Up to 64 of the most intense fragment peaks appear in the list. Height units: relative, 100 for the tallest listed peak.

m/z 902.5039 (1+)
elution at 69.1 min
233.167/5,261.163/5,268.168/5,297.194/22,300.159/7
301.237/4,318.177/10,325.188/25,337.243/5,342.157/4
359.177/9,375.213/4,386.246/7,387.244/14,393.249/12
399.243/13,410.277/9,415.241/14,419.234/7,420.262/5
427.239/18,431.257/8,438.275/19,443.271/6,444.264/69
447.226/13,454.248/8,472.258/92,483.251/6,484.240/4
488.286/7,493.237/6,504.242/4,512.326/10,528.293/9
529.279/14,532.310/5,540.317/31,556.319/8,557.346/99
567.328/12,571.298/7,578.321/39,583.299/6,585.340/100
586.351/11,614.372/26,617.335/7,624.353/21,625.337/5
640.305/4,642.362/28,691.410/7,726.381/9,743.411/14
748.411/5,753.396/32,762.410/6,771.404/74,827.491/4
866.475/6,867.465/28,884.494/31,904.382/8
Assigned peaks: y4 = 431.257, y5 +F = 578.321, y6 +L = 691.410, b4 = 325.188, b5 +F = 472.258, b6 +L = 585.340, b7 +G = 642.362, b8 +E = 771.404, y3-18 = 300.159, b5-18 = 454.248, b6-18 = 567.328, b7-18 = 624.353, b8-18 = 753.396, a4 = 297.194, a5 = 444.264, a6 = 557.346, a7 = 614.372, a8 = 743.411, parent-18 = 884.494, int(LF-28) = 233.167, int(LF) = 261.163, int(PGL) = 268.168, int(GLF) = 318.177, int(PGLF) = 415.241, int(FLGE) = 447.226, b6+i = 586.351
Candidate peptides: {"GPGLFLGEL": 0.98}
Modifications: none
Molecular formula: C43H67N9O12
Calculated monoisotopic mass: 901.4909 Da
Mass error: +6.3 ppm
Share of listed intensity explained: 70%
Protein match: Immunity-related GTPase family Q protein (IRGQ, Q8WZA9)
Protein positions: 53-61
Order taken from the database: G1-G3

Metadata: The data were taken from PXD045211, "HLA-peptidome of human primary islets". The specimen is from Homo sapiens. The sample: material: pancreatic islets; clinical group: non-diabetic donor; treatment: none (untreated); extract: HLA class I-bound peptides (W6/32 immunoprecipitation). Data were acquired on peptides that had not been treated with a protease. Spectra from timsTOF SCP.